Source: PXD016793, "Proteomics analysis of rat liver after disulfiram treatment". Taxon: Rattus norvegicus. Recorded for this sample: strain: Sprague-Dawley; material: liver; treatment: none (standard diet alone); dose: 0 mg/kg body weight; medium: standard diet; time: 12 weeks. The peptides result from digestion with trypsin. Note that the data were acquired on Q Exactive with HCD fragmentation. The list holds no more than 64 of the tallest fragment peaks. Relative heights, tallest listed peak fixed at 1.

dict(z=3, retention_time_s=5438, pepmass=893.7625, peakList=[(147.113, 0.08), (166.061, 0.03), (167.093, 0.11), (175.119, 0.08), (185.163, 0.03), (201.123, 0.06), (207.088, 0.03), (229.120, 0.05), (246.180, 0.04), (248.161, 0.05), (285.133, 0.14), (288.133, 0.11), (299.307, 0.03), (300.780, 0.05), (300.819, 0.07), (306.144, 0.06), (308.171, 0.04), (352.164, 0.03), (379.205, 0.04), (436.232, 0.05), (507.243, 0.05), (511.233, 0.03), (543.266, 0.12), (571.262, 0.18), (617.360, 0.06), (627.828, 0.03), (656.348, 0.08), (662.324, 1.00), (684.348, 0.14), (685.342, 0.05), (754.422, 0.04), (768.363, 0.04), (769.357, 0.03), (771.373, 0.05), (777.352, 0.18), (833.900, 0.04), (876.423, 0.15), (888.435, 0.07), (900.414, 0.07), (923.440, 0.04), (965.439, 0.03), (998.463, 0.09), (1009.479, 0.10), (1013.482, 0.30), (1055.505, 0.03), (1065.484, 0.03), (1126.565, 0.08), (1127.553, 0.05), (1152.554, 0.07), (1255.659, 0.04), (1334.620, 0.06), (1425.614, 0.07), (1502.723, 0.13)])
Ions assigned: 175.119 -> y1 +R, 436.232 -> y3 +NF, 662.324 -> y5 +PE, 777.352 -> y6 +D, 876.423 -> y7 +V, 1013.482 -> y8 +H, 507.243 -> y8 2+, 1126.565 -> y9 +L, 627.828 -> y10 2+ +K, 685.342 -> y11 2+ +D, 998.463 -> y16 2+, 306.144 -> b3 +GTF, 571.262 -> b5 +AH(cam), 684.348 -> b6 +L, 771.373 -> b7 +S, 900.414 -> b8 +E, 1425.614 -> b12, 833.900 -> b14 2+ +KL, 1009.479 -> b17 2+ +HVD, 288.133 -> b3-H2O, 768.363 -> b13-H2O 2+, 543.266 -> a5, 656.348 -> a6, 201.123 -> int(LS), 308.171 -> int(H(cam)L)
Candidates: {"GTFAH(cam)LSELHC(cam)DKLHVDPENFR": 0.70}
Precursor neutral mass: 2678.266 Da